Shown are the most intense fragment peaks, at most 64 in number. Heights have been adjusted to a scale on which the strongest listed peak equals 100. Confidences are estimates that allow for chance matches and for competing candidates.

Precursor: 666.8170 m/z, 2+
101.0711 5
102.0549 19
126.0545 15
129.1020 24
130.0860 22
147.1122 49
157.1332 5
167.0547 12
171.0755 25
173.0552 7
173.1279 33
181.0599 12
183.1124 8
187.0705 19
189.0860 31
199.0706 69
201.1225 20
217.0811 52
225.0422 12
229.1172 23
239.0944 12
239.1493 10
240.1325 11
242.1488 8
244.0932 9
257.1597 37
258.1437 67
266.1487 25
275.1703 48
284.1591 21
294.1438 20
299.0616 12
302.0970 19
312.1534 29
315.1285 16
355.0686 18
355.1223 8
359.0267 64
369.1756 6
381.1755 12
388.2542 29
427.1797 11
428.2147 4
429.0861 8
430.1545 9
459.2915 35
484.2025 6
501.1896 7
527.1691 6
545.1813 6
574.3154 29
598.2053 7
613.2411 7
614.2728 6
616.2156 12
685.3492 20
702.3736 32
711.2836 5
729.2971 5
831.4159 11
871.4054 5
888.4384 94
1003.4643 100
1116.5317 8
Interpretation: ESIDGEQDAIQK 99%
Monoisotopic mass: 1331.6205 Da
Bond coverage: 10 of 11
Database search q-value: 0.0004
Precursor neutral mass: 1331.619 Da
Order not shown by the fragments: E1-S2
Fragment annotation: 101.0711 imm. Q, 102.0549 a(1), 129.1020 y(1)-H2O, 130.0860 y(1)-NH3, 147.1122 y(1), 173.0552 int. DG, 173.1279 int. SI-CO, 183.1124 int. SI-H2O, 187.0705 int. GE, 189.0860 a(2), 199.0706 b(2)-H2O, 201.1225 int. SI, 217.0811 b(2), 229.1172 int. ID, 242.1488 int. IQ, 244.0932 int. QD, 257.1597 y(2)-H2O, 258.1437 y(2)-NH3, 275.1703 y(2), 302.0970 int. DGE, 312.1534 b(3)-H2O, 315.1285 int. GEQ, 388.2542 y(3), 427.1797 b(4)-H2O, 428.2147 int. QDAI, 430.1545 int. DGEQ, 459.2915 y(4), 484.2025 b(5)-H2O, 574.3154 y(5), 613.2411 b(6)-H2O, 685.3492 y(6)-NH3, 702.3736 y(6), 831.4159 y(7), 871.4054 y(8)-NH3, 888.4384 y(8), 1003.4643 y(9)

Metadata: Proteolysis: trypsin. Acquisition was done on Q Exactive. Fragment m/z values are singly charged equivalents where a charge could be assigned, and as recorded otherwise.